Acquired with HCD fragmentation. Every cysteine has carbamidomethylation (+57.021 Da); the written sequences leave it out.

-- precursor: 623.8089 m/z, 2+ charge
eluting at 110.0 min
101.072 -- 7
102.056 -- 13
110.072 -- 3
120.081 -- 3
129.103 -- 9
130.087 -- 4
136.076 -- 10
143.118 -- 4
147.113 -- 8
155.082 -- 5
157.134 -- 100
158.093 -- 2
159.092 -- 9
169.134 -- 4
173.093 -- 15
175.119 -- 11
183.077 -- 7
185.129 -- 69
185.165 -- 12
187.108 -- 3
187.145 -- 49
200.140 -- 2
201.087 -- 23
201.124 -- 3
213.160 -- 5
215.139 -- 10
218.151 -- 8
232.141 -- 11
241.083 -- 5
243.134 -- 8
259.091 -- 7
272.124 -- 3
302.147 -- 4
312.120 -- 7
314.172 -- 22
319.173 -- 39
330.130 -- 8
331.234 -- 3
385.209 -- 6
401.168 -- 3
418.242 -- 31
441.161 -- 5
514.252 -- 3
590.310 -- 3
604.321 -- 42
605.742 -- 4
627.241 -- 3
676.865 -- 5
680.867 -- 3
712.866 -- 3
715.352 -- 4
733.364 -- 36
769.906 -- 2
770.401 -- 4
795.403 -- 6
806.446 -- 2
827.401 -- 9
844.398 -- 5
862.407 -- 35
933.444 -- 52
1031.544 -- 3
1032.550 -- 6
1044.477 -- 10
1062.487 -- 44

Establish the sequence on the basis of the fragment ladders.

Neutral mass 1245.603 Da (precursor m/z 623.8089, 2+).

y series from the C-terminal end, starting value H2O + H+ (19.018):
y1 175.119: +156.101 = R
y2 232.141: +57.022 = G
y3 319.173: +87.032 = S
y4 418.242: +99.069 = V
y5 604.321: +186.079 = W
y6 733.364: +129.043 = E
y7 862.407: +129.043 = E
y8 933.444: +71.037 = A
y9 1062.487: +129.043 = E
From the last y ion to the whole peptide (MH+): 184.12 = a mass that would fit A + L/I

Starting from a proton (1.007), the b series reads from the N-terminus:
b2 185.129: +184.122 = a mass that would fit A + L/I
b3 314.172: +129.043 = E
b4 385.209: +71.037 = A
b5 514.252: +129.043 = E

The steps fix {184.122}EAEEWVSGR, where a mass stands for residues that they leave open.

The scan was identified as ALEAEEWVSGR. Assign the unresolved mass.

- AL: calculated 184.121, observed 184.122
The peptide's calculated mass is 1245.599 Da.

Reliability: high
Assignments:
m/z 102.056: E immonium
m/z 157.134: a2
m/z 158.093: y1-NH3
m/z 159.092: W immonium
m/z 173.093: internal EA-CO
m/z 175.119: y1
m/z 183.077: internal EA-H2O
m/z 185.129: b2
m/z 187.108: internal VS
m/z 201.087: internal EA
m/z 215.139: internal LE-CO
m/z 232.141: y2
m/z 241.083: internal EE-H2O
m/z 243.134: internal LE
m/z 259.091: internal EE
m/z 302.147: y3-NH3
m/z 312.120: internal EAE-H2O
m/z 314.172: b3
m/z 319.173: y3
m/z 330.130: internal EAE
m/z 385.209: b4
m/z 418.242: y4
m/z 514.252: b5
m/z 604.321: y5
m/z 715.352: y6-H2O
m/z 733.364: y6
m/z 844.398: y7-H2O
m/z 862.407: y7
m/z 933.444: y8
m/z 1044.477: y9-H2O
m/z 1062.487: y9